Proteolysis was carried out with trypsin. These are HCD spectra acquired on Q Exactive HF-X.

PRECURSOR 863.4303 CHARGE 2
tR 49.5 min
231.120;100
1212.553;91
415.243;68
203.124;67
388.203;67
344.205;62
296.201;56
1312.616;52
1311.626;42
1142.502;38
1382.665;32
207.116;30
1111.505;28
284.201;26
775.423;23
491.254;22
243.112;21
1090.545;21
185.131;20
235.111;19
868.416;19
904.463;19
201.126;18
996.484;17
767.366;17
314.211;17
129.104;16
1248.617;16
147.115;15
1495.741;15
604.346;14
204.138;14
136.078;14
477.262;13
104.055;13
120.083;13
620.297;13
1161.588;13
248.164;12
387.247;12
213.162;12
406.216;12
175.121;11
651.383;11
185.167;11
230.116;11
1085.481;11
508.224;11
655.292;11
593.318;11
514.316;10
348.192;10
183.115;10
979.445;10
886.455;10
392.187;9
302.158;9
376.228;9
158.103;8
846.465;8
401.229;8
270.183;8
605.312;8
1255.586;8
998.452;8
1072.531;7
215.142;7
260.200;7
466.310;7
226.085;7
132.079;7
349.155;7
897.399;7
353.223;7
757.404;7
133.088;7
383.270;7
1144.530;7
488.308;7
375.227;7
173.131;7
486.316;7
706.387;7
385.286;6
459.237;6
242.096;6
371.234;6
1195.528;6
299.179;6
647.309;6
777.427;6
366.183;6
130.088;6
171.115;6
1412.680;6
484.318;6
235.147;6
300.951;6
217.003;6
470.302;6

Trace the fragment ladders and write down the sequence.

The precursor ion (m/z 863.4303, charge 2+) has a neutral mass of 1724.846 Da.

Reading from the C-terminal end, the y series starts at water plus a proton (19.018):
y1 147.115: +128.097 = K
y2 248.164: +101.049 = T
y4 491.254: +243.090 = a gap consistent with D + Q, or E + N, or G + W
y5 620.297: +129.043 = E
y6 767.366: +147.069 = F
y7 868.416: +101.050 = T
y8 996.484: +128.068 = Q
y9 1111.505: +115.021 = D
y10 1212.553: +101.048 = T
y11 1311.626: +99.073 = V
y12 1382.665: +71.039 = A
y13 1495.741: +113.076 = L/I
Last y ion to MH+: 230.11 = a gap consistent with M + V

b-ion ladder, read starting at the N-terminus, from a single proton (1.007):
b2 231.120: +230.113 = a gap consistent with M + V
b3 344.205: +113.085 = L/I
b4 415.243: +71.038 = A
b5 514.316: +99.073 = V

Reading, N- to C-terminus: [gap 230.113]LAVTDQTFE[gap 243.090]TK (unresolved stretches are given as masses). Each L may be isoleucine.

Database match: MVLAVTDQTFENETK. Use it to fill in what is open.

MV accounts for the 230.113 gap (calc. 230.109).
NE accounts for the 243.090 gap (calc. 243.086).
Peptide mass: 1724.829 Da (calculated).

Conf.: 99%
Matched peaks:
* 231.120 = b2
* 1212.553 = y10
* 415.243 = b4
* 203.124 = a2
* 344.205 = b3
* 1311.626 = y11
* 1382.665 = y12
* 1111.505 = y9
* 284.201 = int(VLA)
* 491.254 = y4
* 868.416 = y7
* 996.484 = y8
* 767.366 = y6
* 129.104 = y1-H2O
* 147.115 = y1
* 1495.741 = y13
* 104.055 = immonium M
* 120.083 = immonium F
* 620.297 = y5
* 248.164 = y2
* 387.247 = a4
* 514.316 = b5
* 979.445 = y8-NH3
* 383.270 = int(VLAV)
* 486.316 = a5
* 1195.528 = y10-NH3
* 647.309 = y11-H2O^2
* 130.088 = y1-NH3
Likely co-fragmented peptide: VTLVGLGSTNQFC[Carbamidomethyl]SNK, charge 2, m/z 862.95; its peaks: b2 201.126, b3 314.211, y3 348.192, b5 470.302, y4 508.224, y5 655.292, y7 897.399, y8 998.452, y9 1085.481, y10 1142.502, y11 1255.586, y12 1312.616